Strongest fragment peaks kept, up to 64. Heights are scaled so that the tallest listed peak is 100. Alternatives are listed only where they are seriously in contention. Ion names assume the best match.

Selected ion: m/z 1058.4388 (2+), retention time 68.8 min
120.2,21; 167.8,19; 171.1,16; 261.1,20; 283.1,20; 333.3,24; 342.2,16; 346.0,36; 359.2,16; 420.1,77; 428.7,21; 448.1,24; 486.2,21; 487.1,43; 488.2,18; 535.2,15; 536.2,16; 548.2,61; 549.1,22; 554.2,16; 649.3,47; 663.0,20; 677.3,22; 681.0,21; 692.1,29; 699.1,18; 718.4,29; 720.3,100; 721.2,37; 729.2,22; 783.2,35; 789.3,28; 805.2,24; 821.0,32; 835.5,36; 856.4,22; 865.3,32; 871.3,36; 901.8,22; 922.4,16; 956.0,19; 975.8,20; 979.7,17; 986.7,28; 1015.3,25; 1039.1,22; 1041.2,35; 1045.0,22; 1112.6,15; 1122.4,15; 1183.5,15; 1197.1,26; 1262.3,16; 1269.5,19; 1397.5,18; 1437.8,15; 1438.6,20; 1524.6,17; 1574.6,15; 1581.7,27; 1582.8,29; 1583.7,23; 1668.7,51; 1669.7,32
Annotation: 835.5 -> y7, 677.3 -> y11++, 1581.7 -> y13, 1668.7 -> y14, 448.1 -> b4, 535.2 -> b5, 120.2 -> a1, 1582.8 -> y13 isotope, 1669.7 -> y14 isotope
Rank 1: M[Oxidation]ATQSDLM[Oxidation]ELEMAMDPDR 45%; M[Oxidation]ATQSDLMELEMAM[Oxidation]DPDR 45%

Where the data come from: The analysed material came from Danio rerio. The sample: material: extracellular vesicles. The proteins underwent trypsin digestion. For these measurements the instrument was LTQ Orbitrap and fragmentation was done by HCD. Fragments were measured at unit resolution, so match them within 0.5 m/z.